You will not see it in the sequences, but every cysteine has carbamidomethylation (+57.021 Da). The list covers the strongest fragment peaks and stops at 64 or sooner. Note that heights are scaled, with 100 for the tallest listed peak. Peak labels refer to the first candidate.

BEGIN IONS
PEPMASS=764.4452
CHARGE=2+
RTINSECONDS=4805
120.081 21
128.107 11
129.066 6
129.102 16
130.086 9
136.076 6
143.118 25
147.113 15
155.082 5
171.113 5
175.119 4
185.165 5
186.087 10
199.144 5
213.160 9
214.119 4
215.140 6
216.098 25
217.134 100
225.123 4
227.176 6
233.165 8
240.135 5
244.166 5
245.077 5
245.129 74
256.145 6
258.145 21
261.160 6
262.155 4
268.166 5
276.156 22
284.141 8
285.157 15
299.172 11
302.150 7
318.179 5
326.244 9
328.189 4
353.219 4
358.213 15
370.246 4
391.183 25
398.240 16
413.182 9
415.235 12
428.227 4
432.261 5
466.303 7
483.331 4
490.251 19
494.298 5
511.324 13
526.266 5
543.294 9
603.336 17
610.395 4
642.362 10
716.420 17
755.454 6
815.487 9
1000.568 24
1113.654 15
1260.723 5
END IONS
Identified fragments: 147.113 y1, 276.156 y2, 391.183 y3, 490.251 y4, 603.336 y5, 716.420 y6, 815.487 y7, 1000.568 y9, 1113.654 y10, 1260.723 y11, 171.113 b2, 268.166 b3, 415.235 b4, 129.102 y1-H2O, 130.086 y1-NH3, 258.145 y2-H2O, 143.118 a2, 285.157 GQV internal, 299.172 LGQ internal, 326.244 VLL internal, 328.189 LVD internal, 358.213 IPF internal, 398.240 LGQV internal, 543.294 PFLGQ internal, 642.362 PFLGQV internal, 120.081 imm(F)
Ranking:
1) GIPFLGQVLLVDEK: 99%
Calculated monoisotopic mass: 1526.8708 Da; Error: +3.3 ppm; Explained intensity: 48%; Cleavages seen: 11 of 13; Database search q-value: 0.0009; Observed mass: 1526.876 Da; Specificity: one end was not made by the enzyme; Order not fixed by the main ion series: G1-I2, G6-Q7

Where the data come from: The protease here was trypsin. Tandem mass spectra were obtained on Q Exactive by means of HCD fragmentation.